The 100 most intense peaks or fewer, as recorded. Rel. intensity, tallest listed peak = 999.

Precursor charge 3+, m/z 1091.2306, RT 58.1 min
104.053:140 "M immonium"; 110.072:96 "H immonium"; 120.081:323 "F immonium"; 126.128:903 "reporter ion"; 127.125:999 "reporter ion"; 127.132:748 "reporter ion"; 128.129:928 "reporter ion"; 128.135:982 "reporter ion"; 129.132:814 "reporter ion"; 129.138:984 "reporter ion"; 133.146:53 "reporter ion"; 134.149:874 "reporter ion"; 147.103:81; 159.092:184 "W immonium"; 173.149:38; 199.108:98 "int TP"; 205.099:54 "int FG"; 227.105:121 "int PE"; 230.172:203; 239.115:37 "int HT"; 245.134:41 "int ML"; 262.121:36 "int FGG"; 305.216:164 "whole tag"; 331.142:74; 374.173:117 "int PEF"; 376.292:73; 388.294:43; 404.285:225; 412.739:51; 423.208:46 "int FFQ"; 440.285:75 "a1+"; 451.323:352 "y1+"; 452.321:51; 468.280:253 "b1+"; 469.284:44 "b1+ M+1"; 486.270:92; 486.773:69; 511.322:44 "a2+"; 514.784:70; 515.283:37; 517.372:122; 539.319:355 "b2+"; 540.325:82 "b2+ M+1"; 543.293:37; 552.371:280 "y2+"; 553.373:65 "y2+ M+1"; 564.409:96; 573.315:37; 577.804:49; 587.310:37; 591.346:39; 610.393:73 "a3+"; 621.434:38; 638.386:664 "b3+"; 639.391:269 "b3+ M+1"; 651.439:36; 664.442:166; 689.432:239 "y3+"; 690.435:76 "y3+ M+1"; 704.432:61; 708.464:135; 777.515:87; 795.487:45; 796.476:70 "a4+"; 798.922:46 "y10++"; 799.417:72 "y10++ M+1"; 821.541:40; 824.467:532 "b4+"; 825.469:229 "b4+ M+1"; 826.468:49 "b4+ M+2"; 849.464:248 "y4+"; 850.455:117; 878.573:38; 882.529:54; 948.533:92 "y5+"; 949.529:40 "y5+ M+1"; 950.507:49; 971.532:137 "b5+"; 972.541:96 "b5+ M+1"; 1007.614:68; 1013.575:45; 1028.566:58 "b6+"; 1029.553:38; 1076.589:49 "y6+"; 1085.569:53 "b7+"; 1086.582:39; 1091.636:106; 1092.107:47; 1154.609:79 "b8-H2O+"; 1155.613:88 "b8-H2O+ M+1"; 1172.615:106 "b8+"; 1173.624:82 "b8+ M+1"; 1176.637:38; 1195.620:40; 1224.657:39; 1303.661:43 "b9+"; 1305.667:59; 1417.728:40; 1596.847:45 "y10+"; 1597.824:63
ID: (tmtpro)-YAVWFGGSMLASTPEFFQVC(cam)HTK(tmtpro)
P(correct): 0.99
PTMs: a TMTpro tag on the N-terminus, carbamidomethylation on C20 and a TMTpro tag on K23
Calculated monoisotopic mass: 3270.6491 Da
Share of listed intensity explained: 82%
Backbone bonds with an ion: 16 of 22
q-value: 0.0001
Protein match: Actin-related protein 3B (Actr3b, Q641P0)
Residues: 375-397
Species: Mus musculus
Neutral mass: 3270.670 Da
Probably co-isolated: (tmtpro)-GTQLMNGTSMSSPNAC(cam)GGIALVLSGLK(tmtpro), charge 3, m/z 1091.58; its peaks: y2+ 564.409, b3+ 591.346, y3+ 621.434, b4+ 704.432, y4+ 708.464

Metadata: Origin (species): Mus musculus. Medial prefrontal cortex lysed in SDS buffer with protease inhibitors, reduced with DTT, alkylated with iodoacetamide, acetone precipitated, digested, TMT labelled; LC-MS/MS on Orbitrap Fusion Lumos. The sample: material: medial prefrontal cortex. Protein digestion was performed with trypsin. MS/MS acquired on Orbitrap Fusion Lumos.